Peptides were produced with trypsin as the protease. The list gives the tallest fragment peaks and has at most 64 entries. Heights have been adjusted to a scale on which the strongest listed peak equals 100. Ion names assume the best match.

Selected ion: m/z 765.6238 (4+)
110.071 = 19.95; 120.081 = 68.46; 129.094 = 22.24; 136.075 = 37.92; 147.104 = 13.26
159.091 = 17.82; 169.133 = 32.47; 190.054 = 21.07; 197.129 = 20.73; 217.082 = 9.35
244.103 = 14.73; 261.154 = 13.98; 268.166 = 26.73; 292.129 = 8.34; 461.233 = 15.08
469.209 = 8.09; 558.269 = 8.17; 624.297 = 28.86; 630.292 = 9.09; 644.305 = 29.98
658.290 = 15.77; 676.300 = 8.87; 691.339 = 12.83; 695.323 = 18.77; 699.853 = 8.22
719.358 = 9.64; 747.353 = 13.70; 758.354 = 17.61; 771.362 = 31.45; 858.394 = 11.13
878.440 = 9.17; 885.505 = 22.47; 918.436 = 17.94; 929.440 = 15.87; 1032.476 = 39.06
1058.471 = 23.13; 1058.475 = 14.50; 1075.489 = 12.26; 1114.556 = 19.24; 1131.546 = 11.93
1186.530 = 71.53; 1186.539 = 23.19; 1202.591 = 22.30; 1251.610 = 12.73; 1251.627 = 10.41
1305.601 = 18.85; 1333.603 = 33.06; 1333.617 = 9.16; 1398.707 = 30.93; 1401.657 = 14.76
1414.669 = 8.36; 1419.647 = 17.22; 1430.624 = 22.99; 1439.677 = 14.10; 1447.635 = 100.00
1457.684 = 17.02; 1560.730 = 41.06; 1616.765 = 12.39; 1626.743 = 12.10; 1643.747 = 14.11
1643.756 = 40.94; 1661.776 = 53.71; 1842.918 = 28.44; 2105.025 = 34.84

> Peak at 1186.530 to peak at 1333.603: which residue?
Delta = 147.073; match: phenylalanine (F) (residue mass 147.068).

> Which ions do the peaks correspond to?
261.154: y2 +NK, 461.233: y4 +AE, 624.297: y5 +Y, 771.362: y6 +F, 918.436: y7 +F, 1032.476: y8 +N, 1131.546: y9 +V, 1202.591: y10 +A, 1398.707: y12 +PV, 699.853: y12 2+, 1251.610: y21 2+, 558.269: b6, 695.323: b7 +H, 858.394: b8 +Y, 929.440: b9 +A, 1058.471: b10 +E, 1186.530: b11 +Q, 1333.603: b12 +F, 1447.635: b13 +N, 1560.730: b14 +L, 1661.776: b15 +T, 691.339: y12-NH3 2+, 658.290: b12-H2O 2+, 1430.624: b13-NH3, 1643.756: b15-H2O, 1305.601: a12, 1419.647: a13, 169.133: int(PV-CO), 197.129: int(PV), 268.166: int(PVA), 110.071: immonium H, 120.081: immonium F, 136.075: immonium Y

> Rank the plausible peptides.
PGAGFQHYAEQFNLTPVAVNFFYAENK, probability 99%

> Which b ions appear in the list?
b6, b7, b8, b9, b10, b11, b12, b13, b14 and b15.

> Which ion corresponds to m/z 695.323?
Assignment for m/z 695.323: b7, i.e. the first 7 residues (PGAGFQH), charge 1+.